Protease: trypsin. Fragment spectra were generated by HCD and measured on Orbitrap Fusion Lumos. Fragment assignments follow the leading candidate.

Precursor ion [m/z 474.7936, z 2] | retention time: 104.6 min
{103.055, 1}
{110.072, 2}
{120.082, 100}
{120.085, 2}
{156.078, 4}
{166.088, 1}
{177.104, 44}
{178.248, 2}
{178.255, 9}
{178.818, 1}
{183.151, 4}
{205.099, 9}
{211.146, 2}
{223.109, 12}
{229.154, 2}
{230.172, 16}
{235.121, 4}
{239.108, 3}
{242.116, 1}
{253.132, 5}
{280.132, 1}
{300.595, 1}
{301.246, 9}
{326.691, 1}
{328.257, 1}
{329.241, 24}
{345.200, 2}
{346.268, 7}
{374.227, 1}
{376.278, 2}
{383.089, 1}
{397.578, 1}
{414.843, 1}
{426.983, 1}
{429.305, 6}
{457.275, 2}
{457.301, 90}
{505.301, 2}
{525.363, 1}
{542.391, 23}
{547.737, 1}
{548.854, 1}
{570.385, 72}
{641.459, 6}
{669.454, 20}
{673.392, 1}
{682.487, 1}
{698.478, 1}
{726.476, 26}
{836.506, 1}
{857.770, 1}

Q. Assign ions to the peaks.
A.
y(2) 223.11
y(3) 280.13
b(1) 329.24
b(2) 457.30
b(3) 570.39
b(4) 669.45
b(5) 726.48
y(2)-H2O 205.10
a(1) 301.25
a(2) 429.31
a(3) 542.39
a(4) 641.46
a(5) 698.48
Imm-F 120.08
tag ion 230.17

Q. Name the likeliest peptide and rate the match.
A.
1. [+229.1629]-VQLVGFG (fairly high)

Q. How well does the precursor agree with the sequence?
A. Error in ppm: +8.8 (calculated m/z 474.7894).